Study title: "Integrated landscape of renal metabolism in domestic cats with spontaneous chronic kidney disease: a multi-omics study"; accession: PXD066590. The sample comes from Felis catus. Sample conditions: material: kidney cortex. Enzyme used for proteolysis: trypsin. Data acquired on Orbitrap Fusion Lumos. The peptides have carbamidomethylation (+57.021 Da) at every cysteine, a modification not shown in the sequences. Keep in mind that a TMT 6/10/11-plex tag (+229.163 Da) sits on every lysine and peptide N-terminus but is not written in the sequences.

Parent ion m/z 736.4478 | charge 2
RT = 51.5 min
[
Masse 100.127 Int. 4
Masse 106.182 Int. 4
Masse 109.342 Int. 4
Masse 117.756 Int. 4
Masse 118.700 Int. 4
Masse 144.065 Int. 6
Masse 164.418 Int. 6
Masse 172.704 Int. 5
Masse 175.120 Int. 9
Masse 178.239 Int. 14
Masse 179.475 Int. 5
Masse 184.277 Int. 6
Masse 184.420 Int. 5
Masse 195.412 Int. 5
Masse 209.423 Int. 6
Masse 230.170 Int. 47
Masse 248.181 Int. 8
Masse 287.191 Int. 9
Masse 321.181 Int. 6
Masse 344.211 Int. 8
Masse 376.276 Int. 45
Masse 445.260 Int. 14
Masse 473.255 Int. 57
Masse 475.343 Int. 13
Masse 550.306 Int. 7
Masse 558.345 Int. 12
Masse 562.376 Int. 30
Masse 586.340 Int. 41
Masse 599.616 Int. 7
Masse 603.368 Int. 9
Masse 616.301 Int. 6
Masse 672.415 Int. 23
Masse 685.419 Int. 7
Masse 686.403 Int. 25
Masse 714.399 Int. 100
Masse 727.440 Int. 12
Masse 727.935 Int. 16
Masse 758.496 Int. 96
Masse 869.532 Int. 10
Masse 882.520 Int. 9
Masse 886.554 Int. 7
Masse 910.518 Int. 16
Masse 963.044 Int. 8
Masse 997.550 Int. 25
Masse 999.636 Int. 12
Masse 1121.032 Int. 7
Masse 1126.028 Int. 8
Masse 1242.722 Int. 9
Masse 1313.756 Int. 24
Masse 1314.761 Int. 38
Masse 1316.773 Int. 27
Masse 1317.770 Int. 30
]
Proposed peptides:
  GGEIQPVSVK [99%]
Modified residues: only the fixed ones | Calculated mass: 1470.8812 Da | Share of listed intensity explained: 66% | Bond coverage: 8 of 9 | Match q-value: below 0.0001 | Neutral mass: 1470.881 Da | Order not fixed by the main ion series: P6-V7
Peak annotations:
376.28	y1
475.34	y2
562.38	y3
758.50	y5
886.55	y6
999.64	y7
287.19	b1
344.21	b2
473.26	b3
586.34	b4
714.40	b5
910.52	b7
997.55	b8
869.53	y6-NH3
445.26	a3
558.35	a4
686.40	a5
882.52	a7
727.44	p-H2O^2
727.94	p-NH3^2
230.17	intact tag